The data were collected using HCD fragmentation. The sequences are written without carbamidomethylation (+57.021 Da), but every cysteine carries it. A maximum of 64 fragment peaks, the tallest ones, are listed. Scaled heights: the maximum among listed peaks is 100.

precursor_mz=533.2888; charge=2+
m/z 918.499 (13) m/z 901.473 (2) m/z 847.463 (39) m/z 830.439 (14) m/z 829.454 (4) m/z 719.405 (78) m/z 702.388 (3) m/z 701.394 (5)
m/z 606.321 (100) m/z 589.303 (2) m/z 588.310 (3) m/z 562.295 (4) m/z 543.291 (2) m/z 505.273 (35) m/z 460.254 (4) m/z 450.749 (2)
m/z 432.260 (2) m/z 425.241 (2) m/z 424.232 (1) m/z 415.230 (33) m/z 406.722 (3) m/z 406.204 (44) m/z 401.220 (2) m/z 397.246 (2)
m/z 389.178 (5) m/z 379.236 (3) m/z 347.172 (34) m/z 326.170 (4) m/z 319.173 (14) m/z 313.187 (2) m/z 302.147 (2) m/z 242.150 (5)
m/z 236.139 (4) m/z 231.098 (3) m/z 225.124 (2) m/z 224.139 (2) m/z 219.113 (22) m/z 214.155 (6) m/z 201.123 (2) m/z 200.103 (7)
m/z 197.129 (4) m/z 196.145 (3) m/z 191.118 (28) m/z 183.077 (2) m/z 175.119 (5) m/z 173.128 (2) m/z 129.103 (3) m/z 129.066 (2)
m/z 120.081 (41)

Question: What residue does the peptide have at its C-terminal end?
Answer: Arginine (R)

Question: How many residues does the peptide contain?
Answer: 10 residues in total.

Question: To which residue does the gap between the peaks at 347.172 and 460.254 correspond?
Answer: The spacing of 113.082 matches leucine or isoleucine (L/I), whose residue mass is 113.084.

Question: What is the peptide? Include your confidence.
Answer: FAQLTVSGSR
Conf.: almost certain

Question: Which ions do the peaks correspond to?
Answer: 606.32 is y6, 719.41 is y7, 406.20 is y4, 120.08 is immonium F, 847.46 is y8, 505.27 is y5, 347.17 is b3, 415.23 is y8-H2O^2+, 191.12 is a2, 219.11 is b2, 319.17 is y3, 830.44 is y8-NH3, 918.50 is y9, 200.10 is int AQ, 214.16 is int QL-CO, 175.12 is y1, 242.15 is int QL, 701.39 is y7-H2O, 389.18 is y4-NH3, 460.25 is b4, 829.45 is y8-H2O, 588.31 is y6-H2O, 543.29 is b5-H2O, 313.19 is int AQL, 432.26 is a4, 302.15 is y3-NH3, 901.47 is y9-NH3, 173.13 is int TV-CO, 450.75 is y9-H2O^2+, 201.12 is int TV, 424.23 is y8^2+

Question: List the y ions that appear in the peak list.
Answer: y1, y3, y4, y5, y6, y7, y8 and y9.

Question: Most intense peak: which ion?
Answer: Identity of m/z 606.321: y6 - the last 6 residues (TVSGSR), charge 1+.

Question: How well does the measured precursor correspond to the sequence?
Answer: The expected m/z is 533.2880, making the error +1.5 ppm.

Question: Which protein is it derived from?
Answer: Replication factor C subunit 4 (RFC4, P35249), residues 126 to 135.